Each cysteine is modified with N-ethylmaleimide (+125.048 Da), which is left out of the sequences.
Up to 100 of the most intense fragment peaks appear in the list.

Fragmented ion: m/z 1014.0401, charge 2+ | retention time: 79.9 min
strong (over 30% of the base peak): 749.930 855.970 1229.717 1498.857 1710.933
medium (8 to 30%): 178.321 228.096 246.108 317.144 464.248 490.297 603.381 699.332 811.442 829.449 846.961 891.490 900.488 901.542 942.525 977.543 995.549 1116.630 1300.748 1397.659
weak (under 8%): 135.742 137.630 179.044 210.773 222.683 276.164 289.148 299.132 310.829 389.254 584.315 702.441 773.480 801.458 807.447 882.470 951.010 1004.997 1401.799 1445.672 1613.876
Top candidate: SSAAPDPTALTNQAVLTLTR
Chance of being right: 99%
Theoretical neutral mass: 2026.0695 Da
Error: -1.9 ppm
Bond coverage: 15 of 19
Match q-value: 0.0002
Source protein: BY PROTMAP: gi|472585198|gb|EMS22764.1| cullin 4 [Rhodosporidium toruloides NP11] gi|647400035|emb|CDR45133.1| RHTO0S10e05358g1_1 [Rhodosporidium toruloides] (FGENESH: predicted gene_6.183, A0A0K3CFW2)
Protein positions: 68-87
Protein's organism: Rhodotorula toruloides
Neutral mass: 2026.066 Da
Peaks accounted for: 276.16 is y(2), 389.25 is y(3), 490.30 is y(4), 603.38 is y(5), 702.44 is y(6), 773.48 is y(7), 901.54 is y(8), 1116.63 is y(10), 1229.72 is y(11), 1300.75 is y(12), 1401.80 is y(13), 1498.86 is y(14), 749.93 is y(14)^2, 1613.88 is y(15), 807.45 is y(15)^2, 1710.93 is y(16), 855.97 is y(16)^2, 891.49 is y(17)^2, 246.11 is b(3), 317.14 is b(4), 846.96 is y(16)-H2O^2, 228.10 is b(3)-H2O, 299.13 is b(4)-H2O, 289.15 is a(4)

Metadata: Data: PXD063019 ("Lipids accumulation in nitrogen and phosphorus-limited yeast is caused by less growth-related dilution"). The study covers Yarrowia lipolytica and Rhodotorula toruloides. Sample details: strain: IFO0880; material: cells; method: label-free data-dependent acquisition, Orbitrap Fusion Lumos. Digestion enzyme: trypsin. These are HCD spectra.